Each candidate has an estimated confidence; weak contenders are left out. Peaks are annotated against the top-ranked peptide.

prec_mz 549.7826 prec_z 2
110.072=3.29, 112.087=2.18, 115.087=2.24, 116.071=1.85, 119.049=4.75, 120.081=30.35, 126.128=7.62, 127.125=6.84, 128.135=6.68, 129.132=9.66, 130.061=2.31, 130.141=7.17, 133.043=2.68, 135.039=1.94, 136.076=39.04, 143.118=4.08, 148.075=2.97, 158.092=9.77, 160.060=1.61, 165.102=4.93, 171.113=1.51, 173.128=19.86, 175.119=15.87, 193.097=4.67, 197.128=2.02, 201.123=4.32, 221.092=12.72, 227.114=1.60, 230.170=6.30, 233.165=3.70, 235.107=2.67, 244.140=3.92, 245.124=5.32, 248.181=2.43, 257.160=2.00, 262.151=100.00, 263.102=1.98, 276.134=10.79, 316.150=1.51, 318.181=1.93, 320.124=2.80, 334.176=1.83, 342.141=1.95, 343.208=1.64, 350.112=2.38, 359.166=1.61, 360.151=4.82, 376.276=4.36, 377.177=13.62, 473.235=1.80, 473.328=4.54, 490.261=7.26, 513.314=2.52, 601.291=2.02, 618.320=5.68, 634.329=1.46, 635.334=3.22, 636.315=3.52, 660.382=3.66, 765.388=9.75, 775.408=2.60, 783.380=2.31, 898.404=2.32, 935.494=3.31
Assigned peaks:
  175.119 y(1) +R
  262.151 y(2) +S
  377.177 y(3) +N(deam)
  490.261 y(4) +I
  618.320 y(5) +Q
  765.388 y(6) +F
  935.494 y(8) +GI
  221.092 b(2) +YG
  334.176 b(3) +I
  158.092 y(1)-NH3
  244.140 y(2)-H2O
  245.124 y(2)-NH3
  359.166 y(3)-H2O
  360.151 y(3)-NH3
  473.235 y(4)-NH3
  601.291 y(5)-NH3
  193.097 a(2)
  143.118 internal-GI-CO
  171.113 internal-GI
  276.134 internal-FQ
  316.150 internal-IN(deam)S
  318.181 internal-GIF
  112.087 imm(R-NH3)
  120.081 imm(F)
  136.076 imm(Y)
Best match: YGIFQIN(deam)SR (99%)
Modifications: deamidation on N7
Molecular formula: C50H75N13O15
Error: +0.1 ppm
Intensity explained: 66%
Bond coverage: 8 of 8
Species: Homo sapiens

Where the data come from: The sample was sourced from Homo sapiens. Sample details: material: induced sputum supernatant. Fragmentation technique: HCD.